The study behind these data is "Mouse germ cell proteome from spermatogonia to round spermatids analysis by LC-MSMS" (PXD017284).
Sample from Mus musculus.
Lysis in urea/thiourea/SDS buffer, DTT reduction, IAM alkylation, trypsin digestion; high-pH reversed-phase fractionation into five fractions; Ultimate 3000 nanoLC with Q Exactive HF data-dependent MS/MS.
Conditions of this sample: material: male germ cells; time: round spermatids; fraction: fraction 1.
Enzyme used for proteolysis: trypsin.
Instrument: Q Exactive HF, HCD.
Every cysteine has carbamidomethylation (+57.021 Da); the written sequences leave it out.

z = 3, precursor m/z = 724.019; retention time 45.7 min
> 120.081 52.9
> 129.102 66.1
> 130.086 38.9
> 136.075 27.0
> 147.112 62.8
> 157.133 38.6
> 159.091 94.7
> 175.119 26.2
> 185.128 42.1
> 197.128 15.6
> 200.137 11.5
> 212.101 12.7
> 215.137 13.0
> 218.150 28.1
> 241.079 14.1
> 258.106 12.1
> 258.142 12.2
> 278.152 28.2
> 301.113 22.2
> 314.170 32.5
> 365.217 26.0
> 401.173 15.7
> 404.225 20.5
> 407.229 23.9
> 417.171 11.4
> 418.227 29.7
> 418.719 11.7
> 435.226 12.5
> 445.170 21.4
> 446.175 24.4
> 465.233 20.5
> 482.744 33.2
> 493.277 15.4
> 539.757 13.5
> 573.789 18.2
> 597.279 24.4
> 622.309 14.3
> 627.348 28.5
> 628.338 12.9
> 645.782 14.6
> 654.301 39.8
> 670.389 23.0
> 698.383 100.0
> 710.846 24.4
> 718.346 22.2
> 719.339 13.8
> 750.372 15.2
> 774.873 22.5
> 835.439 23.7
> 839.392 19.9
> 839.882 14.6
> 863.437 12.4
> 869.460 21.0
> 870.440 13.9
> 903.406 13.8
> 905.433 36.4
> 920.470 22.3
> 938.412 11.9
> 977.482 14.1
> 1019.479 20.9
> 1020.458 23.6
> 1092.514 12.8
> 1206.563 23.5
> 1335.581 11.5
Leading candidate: ERDILAHENDNLQEQFAK - 99%
PTMs: none
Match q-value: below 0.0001
From protein: Testis-specific gene 10 protein (Tsga10, Q6NY15)
Protein positions: 346-363
Residues whose order the peaks leave open: E1-D3
Ion assignments:
F immonium: 120.081
y1-H2O+: 129.102
y1-NH3+: 130.086
y1+: 147.112
int. LA-CO: 157.133
int. LA: 185.128
y2-H2O+: 200.137
y2+: 218.150
int. QE: 258.106
y3+: 365.217
b3+: 401.173
b7++: 418.227
b8++: 482.744
y4+: 493.277
b9++: 539.757
b10++: 597.279
y5+: 622.309
b5+: 627.348
b11-NH3++: 645.782
b11++: 654.301
a6+: 670.389
b6+: 698.383
b12++: 710.846
parent-NH3+++: 718.346
y6+: 750.372
b13++: 774.873
b7+: 835.439
b14++: 839.392
y9+: 1092.514
y10+: 1206.563